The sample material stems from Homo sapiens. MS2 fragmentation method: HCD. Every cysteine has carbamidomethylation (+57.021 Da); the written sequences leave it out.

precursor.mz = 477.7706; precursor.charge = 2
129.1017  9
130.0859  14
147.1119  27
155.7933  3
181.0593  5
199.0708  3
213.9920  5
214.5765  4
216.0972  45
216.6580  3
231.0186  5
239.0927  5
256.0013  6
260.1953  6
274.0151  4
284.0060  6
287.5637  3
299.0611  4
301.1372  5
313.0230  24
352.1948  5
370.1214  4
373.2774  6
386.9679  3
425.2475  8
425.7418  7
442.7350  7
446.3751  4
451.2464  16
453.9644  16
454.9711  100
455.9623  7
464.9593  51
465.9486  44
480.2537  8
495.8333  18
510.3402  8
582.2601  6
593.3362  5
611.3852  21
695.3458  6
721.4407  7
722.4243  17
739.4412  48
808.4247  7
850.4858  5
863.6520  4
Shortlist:
1. SQQTHLLK, 0.99
Elemental formula: C41H71N13O13
Bond coverage: 6 of 7
Protein's organism: Homo sapiens
Annotated peaks: 739.4412 -> y6 | 216.0972 -> b2 | 147.1119 -> y1 | 611.3852 -> y5 | 722.4243 -> y6-NH3 | 130.0859 -> y1-NH3 | 129.1017 -> y1-H2O | 510.3402 -> y4 | 425.2475 -> y7-H2O²⁺ | 480.2537 -> internal QTHL | 721.4407 -> y6-H2O | 808.4247 -> b7 | 425.7418 -> y7-NH3²⁺ | 373.2774 -> y3 | 260.1953 -> y2 | 582.2601 -> b5 | 695.3458 -> b6 | 352.1948 -> internal THL | 199.0708 -> b2-NH3